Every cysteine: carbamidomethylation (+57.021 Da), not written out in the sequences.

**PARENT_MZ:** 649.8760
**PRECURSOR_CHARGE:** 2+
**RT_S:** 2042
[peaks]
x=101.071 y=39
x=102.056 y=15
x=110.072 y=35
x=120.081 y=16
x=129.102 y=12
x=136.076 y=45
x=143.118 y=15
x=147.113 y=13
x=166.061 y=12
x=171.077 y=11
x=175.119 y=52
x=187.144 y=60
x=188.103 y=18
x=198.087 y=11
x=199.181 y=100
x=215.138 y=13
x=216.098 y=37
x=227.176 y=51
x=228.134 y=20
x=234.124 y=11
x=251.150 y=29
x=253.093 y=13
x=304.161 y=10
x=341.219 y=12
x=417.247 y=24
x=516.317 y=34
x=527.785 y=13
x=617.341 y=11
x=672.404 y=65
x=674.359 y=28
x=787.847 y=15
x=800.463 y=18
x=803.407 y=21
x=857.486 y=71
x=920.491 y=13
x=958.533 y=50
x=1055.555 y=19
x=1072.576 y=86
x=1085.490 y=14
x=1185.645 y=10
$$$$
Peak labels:
175.119 → y1 +R
304.161 → y2 +E
417.247 → y3 +L
516.317 → y4 +V
672.404 → y6 +GV
800.463 → y7 +Q
857.486 → y8 +G
958.533 → y9 +T
1072.576 → y10 +N
227.176 → b2 +IL
341.219 → b3 +N
1055.555 → y10-NH3
527.785 → y10-H2O++
199.181 → a2
188.103 → internal NT-CO
198.087 → internal NT-H2O
216.098 → internal NT
228.134 → internal LN
101.071 → immonium Q
102.056 → immonium E
Potential peptides:
1. ILNTGQGVVLER | high
Modifications: none | Monoisotopic mass: 1297.7354 Da | Precursor mass error: +1.6 ppm | Explained intensity: 65% | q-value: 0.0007

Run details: Cleavage enzyme: trypsin. Ion dissociation was performed by HCD.